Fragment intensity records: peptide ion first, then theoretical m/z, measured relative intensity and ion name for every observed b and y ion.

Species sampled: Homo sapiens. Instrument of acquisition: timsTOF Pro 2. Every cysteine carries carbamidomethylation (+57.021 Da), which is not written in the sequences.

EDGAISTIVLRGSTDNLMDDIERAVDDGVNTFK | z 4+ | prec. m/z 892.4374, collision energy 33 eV
245.077, 43 "b2"
486.219, 63 "b5"
578.322, 72 "b11++"
732.378, 100 "y13++"
780.389, 40 "y7"
787.383, 43 "b8"
871.950, 71 "b17++"
999.536, 78 "b10"
1065.521, 83 "y10"
1134.526, 100 "y20++"
1206.553, 34 "y22++"

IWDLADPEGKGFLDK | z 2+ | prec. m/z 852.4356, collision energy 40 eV
262.140, 55 "y2"
300.171, 44 "b2"
375.224, 12 "y3"
415.198, 100 "b3"
522.292, 23 "y4"
528.282, 50 "b4"
579.314, 38 "y5"
599.319, 43 "b5"
707.409, 9 "y6"
714.346, 25 "b6"
940.441, 25 "b8"
990.525, 74 "y9"
997.463, 25 "b9"
1105.552, 60 "y10"
1125.557, 44 "b10"
1176.589, 21 "y11"
1289.674, 29 "y12"
1404.701, 34 "y13"
1442.731, 46 "b13"
1557.758, 23 "b14"
1590.780, 34 "y14"

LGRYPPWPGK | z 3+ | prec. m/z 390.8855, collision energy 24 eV
294.169, 78 "b5++"
301.187, 81 "y3"
327.214, 84 "b3"
487.266, 100 "y4"
490.277, 83 "b4"
529.283, 85 "y9++"
584.319, 82 "y5"
587.330, 81 "b5"
870.462, 40 "b7"

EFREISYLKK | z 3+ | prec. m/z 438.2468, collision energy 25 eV
275.208, 32 "y2"
388.292, 28 "y3"
551.355, 100 "y4"
562.262, 39 "b4"
592.345, 41 "y9++"
638.387, 88 "y5"
675.346, 42 "b5"
762.378, 25 "b6"
925.441, 40 "b7"

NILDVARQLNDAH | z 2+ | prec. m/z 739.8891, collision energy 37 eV
227.114, 100 "y2"
228.134, 54 "b2"
341.218, 44 "b3"
342.141, 76 "y3"
456.184, 21 "y4"
456.245, 67 "b4"
555.314, 51 "b5"
626.351, 45 "b6"
697.326, 36 "y6"
782.452, 52 "b7"
853.427, 52 "y7"
910.510, 29 "b8"
924.465, 29 "y8"
1023.533, 60 "y9"
1023.595, 25 "b9"
1137.637, 38 "b10"
1138.560, 31 "y10"
1251.644, 40 "y11"
1252.664, 30 "b11"
1323.702, 56 "b12"

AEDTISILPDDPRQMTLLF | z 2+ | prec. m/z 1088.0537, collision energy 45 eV
279.170, 59 "y2"
417.162, 73 "b4"
530.246, 49 "b5"
617.278, 82 "b6"
624.343, 75 "y5"
730.362, 76 "b7"
843.446, 39 "b8"
908.502, 52 "y7"
940.499, 37 "b9"
1005.555, 80 "y8"
1055.526, 84 "b10"
1170.552, 41 "b11"
1235.609, 34 "y10"
1267.605, 100 "b12"
1332.662, 59 "y11"
1445.746, 39 "y12"
1645.862, 71 "y14"

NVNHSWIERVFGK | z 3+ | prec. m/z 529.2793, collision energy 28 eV
303.690, 51 "y5++"
351.203, 43 "y3"
465.220, 9 "b4"
517.793, 56 "y8++"
552.253, 35 "b5"
561.309, 43 "y9++"
606.372, 35 "y5"
618.318, 43 "b10++"
629.838, 66 "y10++"
686.860, 100 "y11++"
691.852, 30 "b11++"
720.363, 31 "b12++"
735.415, 27 "y6"
736.394, 46 "y12++"
848.499, 20 "y7"
851.416, 29 "b7"
1034.578, 20 "y8"
1121.610, 26 "y9"

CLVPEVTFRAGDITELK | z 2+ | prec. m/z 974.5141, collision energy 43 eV
373.190, 75 "b3"
599.286, 80 "b5"
603.371, 99 "y5"
846.457, 100 "y8"
1002.558, 91 "y9"
1345.657, 56 "b12"
1674.906, 9 "y15"
1688.831, 65 "b15"

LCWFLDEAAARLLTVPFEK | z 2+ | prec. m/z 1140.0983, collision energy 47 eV
460.201, 29 "b3"
520.277, 100 "y4"
607.270, 36 "b4"
619.345, 38 "y5"
720.393, 49 "y6"
835.381, 51 "b6"
964.423, 16 "b7"
1244.736, 19 "y11"
1444.816, 20 "y13"

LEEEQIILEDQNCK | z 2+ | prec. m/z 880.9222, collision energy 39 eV
243.134, 49 "b2"
307.143, 37 "y2"
372.177, 21 "b3"
421.186, 46 "y3"
501.219, 47 "b4"
549.245, 29 "y4"
629.278, 64 "b5"
664.272, 30 "y5"
742.362, 57 "b6"
793.315, 68 "y6"
855.446, 83 "b7"
906.399, 100 "y7"
968.530, 29 "b8"
1019.483, 66 "y8"
1097.573, 22 "b9"
1132.567, 38 "y9"
1212.599, 5 "b10"
1260.625, 52 "y10"
1340.658, 27 "b11"
1389.668, 25 "y11"
1454.701, 38 "b12"
1518.710, 5 "y12"

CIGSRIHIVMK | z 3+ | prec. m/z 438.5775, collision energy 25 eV
278.153, 31 "y2"
377.222, 31 "y3"
412.713, 35 "b7++"
469.255, 40 "b8++"
490.306, 17 "y4"
520.805, 100 "y9++"
574.277, 18 "b5"
577.347, 13 "y10++"
584.310, 28 "b10++"
627.365, 13 "y5"
687.361, 25 "b6"
740.449, 24 "y6"
824.420, 22 "b7"

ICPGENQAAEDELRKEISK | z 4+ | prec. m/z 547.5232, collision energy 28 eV
234.145, 46 "y2"
274.122, 56 "b2"
371.175, 62 "b3"
428.196, 56 "b4"
557.239, 65 "b5"
559.314, 61 "y9++"
623.836, 56 "y10++"
659.354, 49 "y11++"
671.282, 69 "b6"
694.873, 100 "y12++"
799.340, 55 "b7"
870.377, 28 "b8"
941.415, 30 "b9"
1117.621, 46 "y9"
1317.701, 30 "y11"

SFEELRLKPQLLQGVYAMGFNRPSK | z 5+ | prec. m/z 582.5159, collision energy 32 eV
403.219, 73 "y7++"
468.740, 67 "y8++"
487.299, 49 "y4"
504.258, 20 "y9++"
585.790, 69 "y10++"
601.342, 42 "y5"
606.277, 23 "b5"
635.324, 54 "y11++"
748.410, 48 "y6"
762.378, 30 "b6"
784.406, 52 "y14++"
805.432, 100 "y7"
869.996, 41 "b15++"
875.462, 47 "b7"
936.472, 61 "y8"
987.046, 79 "b17++"
1003.557, 50 "b8"
1007.509, 69 "y9"
1269.641, 27 "y11"
1454.837, 48 "b12"